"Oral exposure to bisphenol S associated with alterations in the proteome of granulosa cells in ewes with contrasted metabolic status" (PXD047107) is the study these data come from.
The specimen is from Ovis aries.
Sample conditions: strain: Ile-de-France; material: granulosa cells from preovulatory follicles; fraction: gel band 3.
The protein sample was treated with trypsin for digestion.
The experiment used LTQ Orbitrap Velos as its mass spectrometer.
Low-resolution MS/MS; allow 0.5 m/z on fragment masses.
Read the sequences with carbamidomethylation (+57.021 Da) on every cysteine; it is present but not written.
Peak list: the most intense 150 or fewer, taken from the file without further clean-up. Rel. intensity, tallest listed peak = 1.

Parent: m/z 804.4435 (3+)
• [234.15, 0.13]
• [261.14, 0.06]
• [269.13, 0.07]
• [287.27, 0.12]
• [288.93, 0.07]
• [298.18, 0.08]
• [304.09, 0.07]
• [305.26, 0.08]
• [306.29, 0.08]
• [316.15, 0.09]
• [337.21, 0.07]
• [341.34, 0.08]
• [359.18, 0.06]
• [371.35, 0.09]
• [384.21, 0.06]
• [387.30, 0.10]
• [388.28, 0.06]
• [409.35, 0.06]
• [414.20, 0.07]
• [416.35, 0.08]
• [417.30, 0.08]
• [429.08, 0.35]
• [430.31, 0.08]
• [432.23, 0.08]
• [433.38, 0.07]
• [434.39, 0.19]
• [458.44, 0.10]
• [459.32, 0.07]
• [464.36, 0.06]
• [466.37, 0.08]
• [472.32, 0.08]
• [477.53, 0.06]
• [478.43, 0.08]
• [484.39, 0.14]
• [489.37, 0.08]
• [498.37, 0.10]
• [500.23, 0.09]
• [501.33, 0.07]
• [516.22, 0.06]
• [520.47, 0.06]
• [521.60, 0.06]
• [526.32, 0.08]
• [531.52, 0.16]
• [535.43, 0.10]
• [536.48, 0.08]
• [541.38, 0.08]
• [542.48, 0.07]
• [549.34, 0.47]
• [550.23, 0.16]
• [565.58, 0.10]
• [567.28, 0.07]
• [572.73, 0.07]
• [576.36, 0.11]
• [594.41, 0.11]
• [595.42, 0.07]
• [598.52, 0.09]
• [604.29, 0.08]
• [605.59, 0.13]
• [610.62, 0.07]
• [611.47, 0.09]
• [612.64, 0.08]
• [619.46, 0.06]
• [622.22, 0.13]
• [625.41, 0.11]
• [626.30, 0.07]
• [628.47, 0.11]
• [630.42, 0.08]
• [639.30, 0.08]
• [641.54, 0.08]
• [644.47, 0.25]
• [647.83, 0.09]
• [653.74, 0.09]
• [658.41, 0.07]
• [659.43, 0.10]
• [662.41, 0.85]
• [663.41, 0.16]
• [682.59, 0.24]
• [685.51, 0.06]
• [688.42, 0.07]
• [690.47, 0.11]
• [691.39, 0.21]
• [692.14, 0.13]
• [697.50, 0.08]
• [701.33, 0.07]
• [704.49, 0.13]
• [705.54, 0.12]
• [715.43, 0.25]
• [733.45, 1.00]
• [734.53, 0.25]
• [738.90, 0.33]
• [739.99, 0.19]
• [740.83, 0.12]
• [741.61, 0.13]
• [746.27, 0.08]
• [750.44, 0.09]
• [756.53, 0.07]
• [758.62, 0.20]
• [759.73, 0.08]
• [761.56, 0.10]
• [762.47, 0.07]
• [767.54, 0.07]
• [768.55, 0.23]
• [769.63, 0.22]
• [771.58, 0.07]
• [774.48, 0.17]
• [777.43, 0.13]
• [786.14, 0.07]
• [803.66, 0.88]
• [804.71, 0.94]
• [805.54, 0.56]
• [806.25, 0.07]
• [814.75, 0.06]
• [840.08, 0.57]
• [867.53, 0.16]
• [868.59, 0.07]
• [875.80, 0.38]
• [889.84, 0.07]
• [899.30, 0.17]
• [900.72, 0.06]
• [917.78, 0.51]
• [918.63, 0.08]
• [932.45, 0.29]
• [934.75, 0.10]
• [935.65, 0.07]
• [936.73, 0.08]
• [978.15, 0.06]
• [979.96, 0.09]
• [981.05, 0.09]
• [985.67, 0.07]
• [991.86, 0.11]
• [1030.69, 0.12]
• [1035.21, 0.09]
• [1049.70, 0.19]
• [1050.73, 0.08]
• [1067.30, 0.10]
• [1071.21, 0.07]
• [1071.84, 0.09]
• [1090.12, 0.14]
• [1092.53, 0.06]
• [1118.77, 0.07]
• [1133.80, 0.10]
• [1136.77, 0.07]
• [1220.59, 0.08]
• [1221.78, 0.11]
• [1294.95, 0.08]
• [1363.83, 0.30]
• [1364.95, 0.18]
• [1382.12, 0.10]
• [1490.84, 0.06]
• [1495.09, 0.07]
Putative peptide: (pyro)-QGLM(ox)PVLESLKVSILAAIDEASK
How sure: 99%
Could also be: none in contention
PTMs: cyclisation to pyroglutamate on the N-terminus and oxidation on M4; Error: +2.4 ppm; Share of listed intensity explained: 37%; Protein's organism: Ovis aries; Observed mass: 2410.309 Da; Order not fixed by the main ion series: Q1-M4, L7-E8, S9-K11, L15-A16, S22-K23
Explained peaks:
234.15 y2
287.27 y3-H2O
305.26 y3
416.35 y4-H2O
417.30 y4-NH3
429.08 b4
434.39 y4
526.32 b5
549.34 y5
550.23 y5 iso1
598.52 b11(2+)
625.41 b6
644.47 y6-H2O
647.83 b12(2+)
662.41 y6
663.41 y6 iso1
682.59 b13-H2O(2+)
691.39 b13(2+)
715.43 y7-H2O
733.45 y7
734.53 y7 iso1
840.08 b16(2+)
867.53 b8
868.59 b8 iso1
875.80 b17(2+)
917.78 y9
918.63 y9 iso1
932.45 b18(2+)
1030.69 y10
1049.70 b10-H2O
1050.73 b10-H2O iso1
1294.95 b12
1495.09 b14